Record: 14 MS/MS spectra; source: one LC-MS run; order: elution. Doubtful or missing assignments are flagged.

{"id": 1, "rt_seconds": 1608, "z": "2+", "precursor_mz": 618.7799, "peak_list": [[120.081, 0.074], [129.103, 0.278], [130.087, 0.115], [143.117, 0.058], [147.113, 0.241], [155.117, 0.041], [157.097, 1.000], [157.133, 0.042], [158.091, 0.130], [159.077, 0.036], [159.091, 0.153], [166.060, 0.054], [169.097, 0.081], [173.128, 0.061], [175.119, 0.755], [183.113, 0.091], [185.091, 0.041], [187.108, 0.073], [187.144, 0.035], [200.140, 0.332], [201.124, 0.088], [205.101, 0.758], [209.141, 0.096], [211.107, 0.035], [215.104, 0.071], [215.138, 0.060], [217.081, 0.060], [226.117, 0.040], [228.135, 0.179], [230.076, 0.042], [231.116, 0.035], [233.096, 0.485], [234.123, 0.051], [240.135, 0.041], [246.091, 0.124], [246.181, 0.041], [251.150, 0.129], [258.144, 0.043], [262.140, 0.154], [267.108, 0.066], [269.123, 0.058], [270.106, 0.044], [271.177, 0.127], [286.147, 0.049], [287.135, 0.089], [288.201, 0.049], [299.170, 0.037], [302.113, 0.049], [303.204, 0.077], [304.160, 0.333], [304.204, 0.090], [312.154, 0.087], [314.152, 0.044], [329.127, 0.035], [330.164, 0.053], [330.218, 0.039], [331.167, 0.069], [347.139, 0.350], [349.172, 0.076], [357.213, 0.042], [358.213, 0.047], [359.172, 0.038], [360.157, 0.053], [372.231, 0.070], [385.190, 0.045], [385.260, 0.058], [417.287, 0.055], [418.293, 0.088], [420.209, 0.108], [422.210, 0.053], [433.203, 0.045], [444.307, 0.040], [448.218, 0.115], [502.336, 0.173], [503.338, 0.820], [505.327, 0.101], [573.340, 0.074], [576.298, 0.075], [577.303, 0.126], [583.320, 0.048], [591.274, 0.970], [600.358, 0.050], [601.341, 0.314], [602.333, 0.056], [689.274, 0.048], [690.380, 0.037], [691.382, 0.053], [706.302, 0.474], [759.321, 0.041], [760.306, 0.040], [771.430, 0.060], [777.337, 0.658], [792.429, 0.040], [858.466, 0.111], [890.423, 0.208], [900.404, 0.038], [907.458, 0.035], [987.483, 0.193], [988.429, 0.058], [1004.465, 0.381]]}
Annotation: no assignments
Peptide: not identified
Neutral mass: 1235.545 Da

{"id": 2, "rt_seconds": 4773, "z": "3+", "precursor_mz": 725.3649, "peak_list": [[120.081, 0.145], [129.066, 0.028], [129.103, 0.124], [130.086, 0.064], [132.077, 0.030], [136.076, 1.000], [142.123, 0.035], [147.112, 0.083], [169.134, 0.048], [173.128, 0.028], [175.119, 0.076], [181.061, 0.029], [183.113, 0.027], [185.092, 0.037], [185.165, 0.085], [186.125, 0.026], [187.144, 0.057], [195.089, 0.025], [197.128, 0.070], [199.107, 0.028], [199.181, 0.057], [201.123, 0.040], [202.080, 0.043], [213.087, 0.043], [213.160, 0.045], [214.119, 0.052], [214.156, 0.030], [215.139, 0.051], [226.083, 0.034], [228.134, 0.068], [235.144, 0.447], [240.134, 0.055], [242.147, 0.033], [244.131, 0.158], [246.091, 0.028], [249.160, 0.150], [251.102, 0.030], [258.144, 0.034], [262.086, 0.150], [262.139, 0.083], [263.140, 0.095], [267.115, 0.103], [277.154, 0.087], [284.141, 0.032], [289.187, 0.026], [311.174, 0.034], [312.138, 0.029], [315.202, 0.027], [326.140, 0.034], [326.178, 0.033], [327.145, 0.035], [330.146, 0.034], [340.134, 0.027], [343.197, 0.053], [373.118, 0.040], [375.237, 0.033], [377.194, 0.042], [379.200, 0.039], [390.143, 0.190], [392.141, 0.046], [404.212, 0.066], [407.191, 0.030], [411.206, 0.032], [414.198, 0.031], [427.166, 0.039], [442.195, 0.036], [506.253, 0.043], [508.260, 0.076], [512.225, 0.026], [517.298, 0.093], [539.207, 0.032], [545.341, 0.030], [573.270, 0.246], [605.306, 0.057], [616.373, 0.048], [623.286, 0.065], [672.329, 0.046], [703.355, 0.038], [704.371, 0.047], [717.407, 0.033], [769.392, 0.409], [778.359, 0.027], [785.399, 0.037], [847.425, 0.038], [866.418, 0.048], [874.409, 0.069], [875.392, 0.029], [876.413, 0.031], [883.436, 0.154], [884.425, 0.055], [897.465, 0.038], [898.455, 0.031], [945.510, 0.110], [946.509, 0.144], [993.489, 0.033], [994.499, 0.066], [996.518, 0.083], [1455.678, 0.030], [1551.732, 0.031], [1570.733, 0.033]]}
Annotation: no assignments
Peptide: unassigned
Neutral mass: 2173.073 Da

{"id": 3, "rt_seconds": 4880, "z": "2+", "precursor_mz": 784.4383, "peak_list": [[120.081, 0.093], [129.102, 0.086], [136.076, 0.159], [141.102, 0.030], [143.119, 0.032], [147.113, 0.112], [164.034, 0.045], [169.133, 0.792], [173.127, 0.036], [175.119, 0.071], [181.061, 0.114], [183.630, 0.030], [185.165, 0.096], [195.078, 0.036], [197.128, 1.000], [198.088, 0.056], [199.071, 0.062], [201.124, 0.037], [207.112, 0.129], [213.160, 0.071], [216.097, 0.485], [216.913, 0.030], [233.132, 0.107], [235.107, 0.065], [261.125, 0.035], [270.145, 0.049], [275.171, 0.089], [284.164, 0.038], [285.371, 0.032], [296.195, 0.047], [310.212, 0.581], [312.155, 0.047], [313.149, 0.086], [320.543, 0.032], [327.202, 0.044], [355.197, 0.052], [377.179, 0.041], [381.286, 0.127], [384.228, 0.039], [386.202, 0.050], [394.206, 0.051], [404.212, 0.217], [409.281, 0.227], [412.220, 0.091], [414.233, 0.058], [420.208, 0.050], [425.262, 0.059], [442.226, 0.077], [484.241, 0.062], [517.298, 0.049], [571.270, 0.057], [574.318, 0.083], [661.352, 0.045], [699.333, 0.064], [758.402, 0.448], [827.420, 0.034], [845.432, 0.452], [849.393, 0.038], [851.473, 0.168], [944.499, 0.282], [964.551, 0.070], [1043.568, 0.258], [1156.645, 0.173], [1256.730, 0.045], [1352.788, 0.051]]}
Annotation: no assignments
Peptide: not identified
Neutral mass: 1566.862 Da

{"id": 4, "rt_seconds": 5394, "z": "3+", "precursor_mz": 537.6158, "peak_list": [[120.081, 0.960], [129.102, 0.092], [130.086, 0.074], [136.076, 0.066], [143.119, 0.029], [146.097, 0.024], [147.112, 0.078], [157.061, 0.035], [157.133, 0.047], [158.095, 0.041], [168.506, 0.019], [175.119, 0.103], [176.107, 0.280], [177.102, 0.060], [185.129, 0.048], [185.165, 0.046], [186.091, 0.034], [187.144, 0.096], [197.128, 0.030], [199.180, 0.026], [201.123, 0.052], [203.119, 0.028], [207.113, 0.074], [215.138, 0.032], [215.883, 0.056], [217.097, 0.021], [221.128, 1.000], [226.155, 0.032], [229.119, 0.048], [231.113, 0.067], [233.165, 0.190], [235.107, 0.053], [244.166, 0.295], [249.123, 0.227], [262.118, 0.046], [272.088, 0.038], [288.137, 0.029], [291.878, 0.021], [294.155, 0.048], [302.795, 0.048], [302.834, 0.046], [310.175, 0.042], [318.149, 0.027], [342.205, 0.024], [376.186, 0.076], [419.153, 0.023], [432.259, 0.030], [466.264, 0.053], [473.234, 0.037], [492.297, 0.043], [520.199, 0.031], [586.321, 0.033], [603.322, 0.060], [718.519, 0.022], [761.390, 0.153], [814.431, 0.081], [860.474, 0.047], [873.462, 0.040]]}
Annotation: no assignments
Peptide: unknown
Neutral mass: 1609.826 Da

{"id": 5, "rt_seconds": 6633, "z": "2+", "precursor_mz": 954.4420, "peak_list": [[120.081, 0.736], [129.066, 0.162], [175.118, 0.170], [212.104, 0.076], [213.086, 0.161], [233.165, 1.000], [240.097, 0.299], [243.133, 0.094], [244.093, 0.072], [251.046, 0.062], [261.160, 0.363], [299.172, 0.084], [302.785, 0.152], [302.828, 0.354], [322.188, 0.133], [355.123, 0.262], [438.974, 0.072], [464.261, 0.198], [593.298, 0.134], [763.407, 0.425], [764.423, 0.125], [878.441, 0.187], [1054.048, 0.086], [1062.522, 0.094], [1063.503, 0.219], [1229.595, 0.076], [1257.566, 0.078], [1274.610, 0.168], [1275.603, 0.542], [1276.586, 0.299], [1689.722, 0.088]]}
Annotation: no assignments
Peptide: none found
Neutral mass: 1906.869 Da

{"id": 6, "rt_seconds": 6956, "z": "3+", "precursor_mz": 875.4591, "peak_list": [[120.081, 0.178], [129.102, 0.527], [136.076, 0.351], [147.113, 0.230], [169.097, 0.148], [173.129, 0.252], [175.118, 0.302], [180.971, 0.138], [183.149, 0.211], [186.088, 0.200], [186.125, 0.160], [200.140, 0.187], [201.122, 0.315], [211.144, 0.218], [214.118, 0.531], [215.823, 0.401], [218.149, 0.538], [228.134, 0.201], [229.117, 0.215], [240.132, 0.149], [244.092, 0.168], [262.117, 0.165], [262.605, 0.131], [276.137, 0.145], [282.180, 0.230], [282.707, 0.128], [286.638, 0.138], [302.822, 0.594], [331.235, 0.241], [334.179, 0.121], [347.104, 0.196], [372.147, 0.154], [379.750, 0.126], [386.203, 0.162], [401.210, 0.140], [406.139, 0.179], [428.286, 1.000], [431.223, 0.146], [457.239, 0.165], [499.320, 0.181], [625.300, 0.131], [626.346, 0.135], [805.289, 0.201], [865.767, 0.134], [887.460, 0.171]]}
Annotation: no assignments
Peptide: no peptide assigned
Neutral mass: 2623.355 Da

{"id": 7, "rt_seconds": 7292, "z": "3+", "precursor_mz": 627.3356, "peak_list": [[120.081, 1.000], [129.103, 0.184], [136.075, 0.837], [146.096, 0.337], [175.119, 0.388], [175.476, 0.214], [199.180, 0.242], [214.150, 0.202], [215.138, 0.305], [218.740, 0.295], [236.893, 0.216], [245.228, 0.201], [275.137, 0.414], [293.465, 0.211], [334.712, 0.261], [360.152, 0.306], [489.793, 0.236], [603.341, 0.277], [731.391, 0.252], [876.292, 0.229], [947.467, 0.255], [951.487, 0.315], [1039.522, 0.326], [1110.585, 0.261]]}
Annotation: no assignments
Peptide: not identified
Neutral mass: 1878.985 Da

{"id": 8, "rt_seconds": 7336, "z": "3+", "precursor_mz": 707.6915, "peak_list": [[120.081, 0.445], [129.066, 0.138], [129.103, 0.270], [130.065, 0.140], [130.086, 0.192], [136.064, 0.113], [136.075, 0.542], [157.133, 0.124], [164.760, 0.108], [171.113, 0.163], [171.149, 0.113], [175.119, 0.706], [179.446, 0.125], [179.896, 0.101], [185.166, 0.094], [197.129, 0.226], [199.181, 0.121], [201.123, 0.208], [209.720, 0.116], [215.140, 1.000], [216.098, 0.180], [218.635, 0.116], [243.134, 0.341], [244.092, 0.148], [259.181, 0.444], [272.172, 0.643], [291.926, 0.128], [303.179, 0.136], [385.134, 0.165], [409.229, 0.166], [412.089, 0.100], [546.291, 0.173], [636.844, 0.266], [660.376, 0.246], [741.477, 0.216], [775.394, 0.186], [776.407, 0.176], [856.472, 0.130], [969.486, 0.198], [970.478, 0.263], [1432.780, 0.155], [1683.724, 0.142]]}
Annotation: no assignments
Peptide: unidentified
Neutral mass: 2120.053 Da

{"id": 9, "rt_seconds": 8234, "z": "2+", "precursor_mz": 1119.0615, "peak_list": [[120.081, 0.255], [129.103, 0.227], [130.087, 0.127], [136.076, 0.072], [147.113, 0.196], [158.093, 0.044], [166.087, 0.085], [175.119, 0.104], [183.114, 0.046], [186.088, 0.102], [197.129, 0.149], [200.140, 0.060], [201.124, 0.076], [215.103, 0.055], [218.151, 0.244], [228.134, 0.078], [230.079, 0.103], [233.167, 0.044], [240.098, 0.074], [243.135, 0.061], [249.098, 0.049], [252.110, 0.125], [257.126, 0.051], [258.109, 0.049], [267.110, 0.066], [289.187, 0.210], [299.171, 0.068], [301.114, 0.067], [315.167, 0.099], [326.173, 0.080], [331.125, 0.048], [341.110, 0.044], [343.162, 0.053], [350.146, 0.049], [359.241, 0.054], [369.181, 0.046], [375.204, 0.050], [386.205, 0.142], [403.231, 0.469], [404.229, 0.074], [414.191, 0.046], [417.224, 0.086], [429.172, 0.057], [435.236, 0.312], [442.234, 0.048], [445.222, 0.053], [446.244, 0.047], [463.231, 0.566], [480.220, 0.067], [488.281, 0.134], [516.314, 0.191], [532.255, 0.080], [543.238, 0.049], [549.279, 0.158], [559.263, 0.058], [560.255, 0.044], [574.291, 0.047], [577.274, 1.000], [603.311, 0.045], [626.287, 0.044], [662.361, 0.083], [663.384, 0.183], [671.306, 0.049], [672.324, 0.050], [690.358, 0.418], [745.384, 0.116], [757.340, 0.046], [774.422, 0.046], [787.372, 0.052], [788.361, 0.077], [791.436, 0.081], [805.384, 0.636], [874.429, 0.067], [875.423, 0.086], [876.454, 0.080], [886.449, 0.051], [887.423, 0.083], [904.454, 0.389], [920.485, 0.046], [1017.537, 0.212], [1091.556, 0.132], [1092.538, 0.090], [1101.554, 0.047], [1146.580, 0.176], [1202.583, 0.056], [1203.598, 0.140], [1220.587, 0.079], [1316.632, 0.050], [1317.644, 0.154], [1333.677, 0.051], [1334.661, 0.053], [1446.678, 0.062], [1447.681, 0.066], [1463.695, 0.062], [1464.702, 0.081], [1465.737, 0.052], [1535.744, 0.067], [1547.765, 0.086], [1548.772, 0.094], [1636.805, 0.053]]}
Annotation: no assignments
Peptide: unknown
Neutral mass: 2236.108 Da

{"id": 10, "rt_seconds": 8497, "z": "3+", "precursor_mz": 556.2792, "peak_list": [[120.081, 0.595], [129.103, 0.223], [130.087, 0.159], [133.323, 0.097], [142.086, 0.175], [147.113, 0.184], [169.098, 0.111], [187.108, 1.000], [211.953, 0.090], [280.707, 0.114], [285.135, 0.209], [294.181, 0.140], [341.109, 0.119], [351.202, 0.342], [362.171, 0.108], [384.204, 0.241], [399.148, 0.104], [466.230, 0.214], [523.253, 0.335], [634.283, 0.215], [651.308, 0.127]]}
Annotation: no assignments
Peptide: none found
Neutral mass: 1665.816 Da

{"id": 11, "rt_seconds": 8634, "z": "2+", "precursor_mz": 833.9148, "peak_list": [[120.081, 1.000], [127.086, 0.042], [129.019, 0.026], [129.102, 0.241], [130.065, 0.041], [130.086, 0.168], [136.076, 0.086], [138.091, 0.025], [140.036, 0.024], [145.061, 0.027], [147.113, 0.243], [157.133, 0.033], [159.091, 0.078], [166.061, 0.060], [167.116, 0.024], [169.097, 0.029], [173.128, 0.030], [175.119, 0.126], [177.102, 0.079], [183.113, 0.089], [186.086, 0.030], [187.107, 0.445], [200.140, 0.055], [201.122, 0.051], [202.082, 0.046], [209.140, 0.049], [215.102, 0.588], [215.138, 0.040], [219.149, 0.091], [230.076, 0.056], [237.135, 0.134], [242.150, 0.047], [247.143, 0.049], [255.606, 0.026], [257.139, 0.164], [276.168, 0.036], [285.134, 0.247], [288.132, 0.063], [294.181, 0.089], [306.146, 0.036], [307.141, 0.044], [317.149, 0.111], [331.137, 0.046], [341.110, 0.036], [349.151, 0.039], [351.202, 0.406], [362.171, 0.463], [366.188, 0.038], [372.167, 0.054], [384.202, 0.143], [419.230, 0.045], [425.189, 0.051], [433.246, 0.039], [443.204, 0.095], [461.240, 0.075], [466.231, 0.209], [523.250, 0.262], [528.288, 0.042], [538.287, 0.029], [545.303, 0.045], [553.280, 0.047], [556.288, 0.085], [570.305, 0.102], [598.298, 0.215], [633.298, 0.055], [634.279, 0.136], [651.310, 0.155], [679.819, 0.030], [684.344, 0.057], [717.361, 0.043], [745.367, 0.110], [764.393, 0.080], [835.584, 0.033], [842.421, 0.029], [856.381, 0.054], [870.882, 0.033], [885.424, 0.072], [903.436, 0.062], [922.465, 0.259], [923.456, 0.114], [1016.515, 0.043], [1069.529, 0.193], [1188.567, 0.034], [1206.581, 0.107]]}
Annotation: no assignments
Peptide: not identified
Neutral mass: 1665.815 Da

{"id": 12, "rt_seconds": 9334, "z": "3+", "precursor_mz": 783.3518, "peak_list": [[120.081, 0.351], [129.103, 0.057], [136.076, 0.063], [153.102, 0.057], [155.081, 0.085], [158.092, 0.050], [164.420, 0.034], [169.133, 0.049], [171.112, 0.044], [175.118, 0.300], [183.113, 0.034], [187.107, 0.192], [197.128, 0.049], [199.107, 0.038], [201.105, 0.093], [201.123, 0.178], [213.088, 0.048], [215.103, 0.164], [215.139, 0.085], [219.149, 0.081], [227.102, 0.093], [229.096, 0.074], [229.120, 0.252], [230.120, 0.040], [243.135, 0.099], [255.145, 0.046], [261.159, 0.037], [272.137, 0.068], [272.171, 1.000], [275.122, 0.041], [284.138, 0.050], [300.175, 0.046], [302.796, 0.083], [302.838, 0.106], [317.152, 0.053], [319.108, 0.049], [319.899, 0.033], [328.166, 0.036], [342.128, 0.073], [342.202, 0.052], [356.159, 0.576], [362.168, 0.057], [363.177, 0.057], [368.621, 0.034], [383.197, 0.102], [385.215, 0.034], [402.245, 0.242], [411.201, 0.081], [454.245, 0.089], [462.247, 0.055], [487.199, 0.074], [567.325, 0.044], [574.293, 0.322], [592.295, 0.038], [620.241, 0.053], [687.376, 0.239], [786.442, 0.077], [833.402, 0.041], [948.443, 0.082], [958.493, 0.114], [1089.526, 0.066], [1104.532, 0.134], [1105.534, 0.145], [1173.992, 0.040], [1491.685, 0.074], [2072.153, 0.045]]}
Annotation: no assignments
Peptide: no peptide assigned
Neutral mass: 2347.034 Da

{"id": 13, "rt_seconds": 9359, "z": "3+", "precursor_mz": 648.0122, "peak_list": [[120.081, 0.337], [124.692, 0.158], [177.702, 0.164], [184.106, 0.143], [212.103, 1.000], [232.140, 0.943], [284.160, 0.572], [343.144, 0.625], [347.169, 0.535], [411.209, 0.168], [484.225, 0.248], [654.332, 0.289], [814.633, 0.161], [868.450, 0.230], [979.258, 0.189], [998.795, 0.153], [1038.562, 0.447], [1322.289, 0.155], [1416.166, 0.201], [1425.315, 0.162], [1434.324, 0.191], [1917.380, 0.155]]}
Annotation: no assignments
Peptide: none found
Neutral mass: 1941.015 Da

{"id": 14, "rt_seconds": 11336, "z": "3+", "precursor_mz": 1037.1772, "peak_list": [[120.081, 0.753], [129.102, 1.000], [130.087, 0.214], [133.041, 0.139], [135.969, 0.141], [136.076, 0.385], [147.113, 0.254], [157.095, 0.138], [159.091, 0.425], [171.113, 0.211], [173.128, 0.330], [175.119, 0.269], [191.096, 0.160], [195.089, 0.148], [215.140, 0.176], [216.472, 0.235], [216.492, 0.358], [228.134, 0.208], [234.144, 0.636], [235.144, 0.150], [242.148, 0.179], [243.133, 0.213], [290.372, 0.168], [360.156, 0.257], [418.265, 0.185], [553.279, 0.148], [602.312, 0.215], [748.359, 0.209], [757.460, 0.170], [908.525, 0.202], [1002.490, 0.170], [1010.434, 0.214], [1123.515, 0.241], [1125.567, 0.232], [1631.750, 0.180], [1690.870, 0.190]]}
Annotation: 147.113 -> y1; 234.144 -> y2; 418.265 -> y4; 171.113 -> b2; 1010.434 -> b9; 1123.515 -> b10; 129.102 -> y1-H2O; 130.087 -> y1-NH3; 120.081 -> immonium F; 159.091 -> immonium W
Peptide: LGWSHGDQEIFSIDEMIKDFTLEAISK
Confidence: probable, 90%
Monoisotopic mass: 3108.5114 Da; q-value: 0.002; Protein: Glutamate--tRNA ligase (gltX, B4EZQ7); Position in protein: 268-294; Species: Proteus mirabilis; Neutral mass: 3108.510 Da

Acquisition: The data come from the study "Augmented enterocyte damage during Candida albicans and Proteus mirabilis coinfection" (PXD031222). Species listed for the study: Candida albicans and Proteus mirabilis HI4320. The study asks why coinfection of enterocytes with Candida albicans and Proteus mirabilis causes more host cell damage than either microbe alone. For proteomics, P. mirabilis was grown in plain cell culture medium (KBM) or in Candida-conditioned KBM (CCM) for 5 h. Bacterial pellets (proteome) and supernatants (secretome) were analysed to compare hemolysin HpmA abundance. The sample: strain: HI4320; medium: KBM cell culture medium; treatment: none (unconditioned medium); time: 5 h. Proteins were proteolysed with trypsin. Analysis was carried out on Q Exactive HF.